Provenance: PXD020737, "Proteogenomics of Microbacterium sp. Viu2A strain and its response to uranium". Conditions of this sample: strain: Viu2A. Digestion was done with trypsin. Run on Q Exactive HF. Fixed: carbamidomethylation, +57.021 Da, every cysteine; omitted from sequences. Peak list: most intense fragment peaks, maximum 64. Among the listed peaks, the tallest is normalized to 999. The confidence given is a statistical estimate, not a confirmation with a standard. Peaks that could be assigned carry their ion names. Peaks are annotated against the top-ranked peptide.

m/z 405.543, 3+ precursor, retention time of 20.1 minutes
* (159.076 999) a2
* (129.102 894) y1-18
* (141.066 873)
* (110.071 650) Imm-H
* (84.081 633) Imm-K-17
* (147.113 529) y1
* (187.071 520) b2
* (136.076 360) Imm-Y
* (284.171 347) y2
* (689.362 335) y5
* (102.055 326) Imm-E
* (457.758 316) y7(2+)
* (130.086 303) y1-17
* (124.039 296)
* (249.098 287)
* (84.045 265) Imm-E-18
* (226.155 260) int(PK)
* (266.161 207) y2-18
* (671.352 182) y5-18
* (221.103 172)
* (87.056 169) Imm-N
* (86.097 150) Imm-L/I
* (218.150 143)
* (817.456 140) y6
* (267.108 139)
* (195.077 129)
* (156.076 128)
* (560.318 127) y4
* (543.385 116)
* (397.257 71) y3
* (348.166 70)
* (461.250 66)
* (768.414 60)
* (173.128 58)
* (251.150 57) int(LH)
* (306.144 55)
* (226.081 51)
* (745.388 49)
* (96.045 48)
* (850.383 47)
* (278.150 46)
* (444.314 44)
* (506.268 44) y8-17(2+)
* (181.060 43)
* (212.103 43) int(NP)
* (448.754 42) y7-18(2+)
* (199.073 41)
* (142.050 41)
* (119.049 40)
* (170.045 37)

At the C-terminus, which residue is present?
Lysine, K.

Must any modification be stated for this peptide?
Modifications to report: none.

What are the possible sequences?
{"GENPKEYLHK": "near certain, 99%"}

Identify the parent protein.
Dehydrogenase (MLI01_18460, A0A4Y4B5A4, Microbacterium maritypicum), residues 353 to 362 (other genes whose proteins hold it: 2).

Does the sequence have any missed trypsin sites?
1, C-terminal to K5.

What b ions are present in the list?
b2.